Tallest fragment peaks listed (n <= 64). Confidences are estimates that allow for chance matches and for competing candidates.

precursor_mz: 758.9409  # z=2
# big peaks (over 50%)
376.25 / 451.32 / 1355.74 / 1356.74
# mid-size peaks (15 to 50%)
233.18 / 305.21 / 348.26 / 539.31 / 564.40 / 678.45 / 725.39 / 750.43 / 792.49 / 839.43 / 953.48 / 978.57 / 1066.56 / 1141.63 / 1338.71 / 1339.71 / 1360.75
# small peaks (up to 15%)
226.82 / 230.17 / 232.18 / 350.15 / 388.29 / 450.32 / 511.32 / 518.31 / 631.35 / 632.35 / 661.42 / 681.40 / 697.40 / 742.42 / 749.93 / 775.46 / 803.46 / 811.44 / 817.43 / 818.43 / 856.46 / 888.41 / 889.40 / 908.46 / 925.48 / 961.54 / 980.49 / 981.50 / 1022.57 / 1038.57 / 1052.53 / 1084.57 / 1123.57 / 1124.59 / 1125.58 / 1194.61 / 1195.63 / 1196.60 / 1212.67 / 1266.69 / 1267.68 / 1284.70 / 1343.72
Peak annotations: tag ion 305.21, a1 348.26, internal YW 350.15, b1 376.25, y1 451.32, a2 511.32, b2 539.31, y2 564.40, y3-NH3 661.42, y3 678.45, a3 697.40, b3 725.39, prec-H2O++ 749.93, prec-NH3++ 750.43, y4-NH3 775.46, y4 792.49, a4 811.44, b4 839.43, a5 925.48, b5 953.48, y5-NH3 961.54, y5 978.57, a6 1038.57, b6 1066.56, y6-NH3 1124.59, y6 1141.63
Proposed peptide: [+304.2071]-AYWNNLK[+304.2071] (secure)
Explained intensity: 56% | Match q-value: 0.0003 | Order not shown by the fragments: none

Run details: Proteins were cut into peptides with trypsin. Data were collected on Orbitrap Fusion Lumos.